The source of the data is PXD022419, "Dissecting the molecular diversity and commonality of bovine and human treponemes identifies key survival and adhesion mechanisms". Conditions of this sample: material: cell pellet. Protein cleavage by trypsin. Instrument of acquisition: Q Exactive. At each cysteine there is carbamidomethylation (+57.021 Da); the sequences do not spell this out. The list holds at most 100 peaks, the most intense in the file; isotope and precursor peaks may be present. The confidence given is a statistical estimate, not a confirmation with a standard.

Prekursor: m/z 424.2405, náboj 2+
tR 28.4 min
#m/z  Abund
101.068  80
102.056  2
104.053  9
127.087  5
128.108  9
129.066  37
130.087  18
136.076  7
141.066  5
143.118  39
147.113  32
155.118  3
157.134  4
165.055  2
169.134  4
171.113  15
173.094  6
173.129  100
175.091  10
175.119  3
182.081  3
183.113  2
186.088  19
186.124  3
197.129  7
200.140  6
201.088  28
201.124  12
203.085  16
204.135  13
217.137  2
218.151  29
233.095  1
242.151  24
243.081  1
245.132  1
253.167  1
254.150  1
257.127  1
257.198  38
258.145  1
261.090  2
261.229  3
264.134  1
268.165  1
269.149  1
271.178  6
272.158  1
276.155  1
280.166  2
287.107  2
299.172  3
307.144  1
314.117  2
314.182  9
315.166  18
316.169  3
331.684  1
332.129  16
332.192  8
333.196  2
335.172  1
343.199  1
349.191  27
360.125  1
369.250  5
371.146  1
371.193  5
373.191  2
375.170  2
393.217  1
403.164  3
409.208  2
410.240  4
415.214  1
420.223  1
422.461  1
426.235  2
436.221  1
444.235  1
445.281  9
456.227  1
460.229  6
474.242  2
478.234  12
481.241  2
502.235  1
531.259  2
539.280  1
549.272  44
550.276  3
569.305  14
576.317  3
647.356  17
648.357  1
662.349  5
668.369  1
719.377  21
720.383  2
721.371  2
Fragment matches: y1 +K (147.113); y2 +G (204.135); y3 +Q (332.192); y4 +L (445.281); y5 +M (576.317); y6 +A (647.356); b2 +TV (201.124); b3 +A (272.158); y1-NH3 (130.087); y2-H2O (186.124); y3-H2O (314.182); y3-NH3 (315.166); b2-H2O (183.113); b3-H2O (254.150); a2 (173.129); int AML (316.169); int MLQ (373.191); immonium M (104.053); y3 M+1 (333.196); y6 M+1 (648.357)
Interpretation: TVAMLQGK (prob. 0.99)
Modifications: none
Formula: C36H66N10O11S
Calculated mass: 846.4633 Da
Mass error: +3.7 ppm
Explained intensity: 29%
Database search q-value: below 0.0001
Precursor neutral mass: 846.466 Da
Residues the ladder does not order: T1-V2
Probable co-eluting peptide: GAGLAEMAK (2+, m/z 424.22): b2 (129.066); b3 (186.088); y2 (218.151); b4 (299.172); y3 (349.191); y4 (478.234); y5 (549.272); y7 (719.377)